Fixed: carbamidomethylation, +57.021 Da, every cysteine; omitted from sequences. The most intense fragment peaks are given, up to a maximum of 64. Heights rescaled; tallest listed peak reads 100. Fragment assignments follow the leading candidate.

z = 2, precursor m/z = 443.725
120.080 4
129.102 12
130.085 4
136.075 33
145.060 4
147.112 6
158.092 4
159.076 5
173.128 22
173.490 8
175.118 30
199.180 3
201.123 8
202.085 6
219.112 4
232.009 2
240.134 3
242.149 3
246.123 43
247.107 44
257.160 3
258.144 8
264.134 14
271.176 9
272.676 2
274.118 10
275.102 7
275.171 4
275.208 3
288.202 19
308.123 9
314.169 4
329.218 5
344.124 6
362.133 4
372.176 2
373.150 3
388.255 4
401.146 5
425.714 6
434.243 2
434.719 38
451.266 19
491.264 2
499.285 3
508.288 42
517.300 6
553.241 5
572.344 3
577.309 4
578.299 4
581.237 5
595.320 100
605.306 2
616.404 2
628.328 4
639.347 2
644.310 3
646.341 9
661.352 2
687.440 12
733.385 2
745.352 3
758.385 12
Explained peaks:
mz,ion
175.118,y1
288.202,y2
451.266,y3
508.288,y4
595.320,y5
758.385,y6
158.092,y1-NH3
271.176,y2-NH3
434.243,y3-NH3
491.264,y4-NH3
577.309,y5-H2O
578.299,y5-NH3
274.118,b2-H2O
275.102,b2-NH3
362.133,b3-NH3
581.237,b5-H2O
264.134,a2
434.719,prec-H2O^2
145.060,int. SG
308.123,int. YSG
136.075,imm. Y
Assignment: QYSGYLR (confidence 0.99)
Formula: C40H59N11O12 | Explained intensity: 56% | Bonds covered: 6 of 6 | Protein match: Lysosomal protective protein (Ctsa, P16675) | Taxon: Mus musculus | Neutral mass: 885.435 Da | Residues the ladder does not order: none
Probable co-eluting peptide: KKDLSLEEIQK [z=3] - y1 147.112, y2 275.171, y3 388.255, y4 517.300, b5 572.344, y5 646.341

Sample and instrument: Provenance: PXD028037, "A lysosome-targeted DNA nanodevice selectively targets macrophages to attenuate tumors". The sample comes from Mus musculus. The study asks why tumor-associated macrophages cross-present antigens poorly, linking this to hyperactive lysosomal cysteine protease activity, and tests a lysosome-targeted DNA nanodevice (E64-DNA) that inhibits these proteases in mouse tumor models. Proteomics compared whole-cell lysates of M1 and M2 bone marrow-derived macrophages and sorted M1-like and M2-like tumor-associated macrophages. The protein sample was treated with trypsin for digestion. The instrument was Orbitrap Fusion Lumos, and the fragmentation method was HCD.